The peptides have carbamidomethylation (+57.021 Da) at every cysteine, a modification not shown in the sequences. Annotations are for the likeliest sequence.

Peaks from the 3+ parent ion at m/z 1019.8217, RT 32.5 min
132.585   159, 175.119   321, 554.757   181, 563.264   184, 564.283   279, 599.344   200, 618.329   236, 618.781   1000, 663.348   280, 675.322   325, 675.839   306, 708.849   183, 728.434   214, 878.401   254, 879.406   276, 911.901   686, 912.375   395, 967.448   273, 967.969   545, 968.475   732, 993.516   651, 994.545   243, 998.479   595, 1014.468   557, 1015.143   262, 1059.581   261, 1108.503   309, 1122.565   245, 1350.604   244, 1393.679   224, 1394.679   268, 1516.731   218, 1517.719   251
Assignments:
175.119	y1 +R
564.283	y4 +EM[Oxidation]L
663.348	y5 +V
1122.565	y9
618.329	y10^2+ +I
675.839	y11^2+ +D
878.401	b8
1108.503	b10 +TE
554.757	b10^2+
618.781	b11^2+ +Q
675.322	b12^2+ +L
911.901	b16^2+
998.479	precursor-CH4SO^3+
879.406	b8 isotope
Call: RPVHGESDTEQLQDDDIETTKVEM[Oxidation]LR (0.90)
Elemental formula: C125H205N37O50S; Calculated monoisotopic mass: 3056.4357 Da; Explained intensity: 47%; Bonds covered: 10 of 25; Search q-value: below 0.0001; Observed mass: 3056.443 Da; Order not shown by the fragments: R1-D8, T9-E10, Q13-D15, E18-K21, E23-L25

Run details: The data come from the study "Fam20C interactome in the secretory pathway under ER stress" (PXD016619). The sample comes from Homo sapiens. Sample conditions: strain: HepG2; material: cells; genotype: FLAG-tagged Fam20C overexpression; extract: anti-FLAG immunoprecipitation, in-gel digest. Protein digestion was performed with trypsin. Acquisition details: instrument Q Exactive, fragmentation HCD.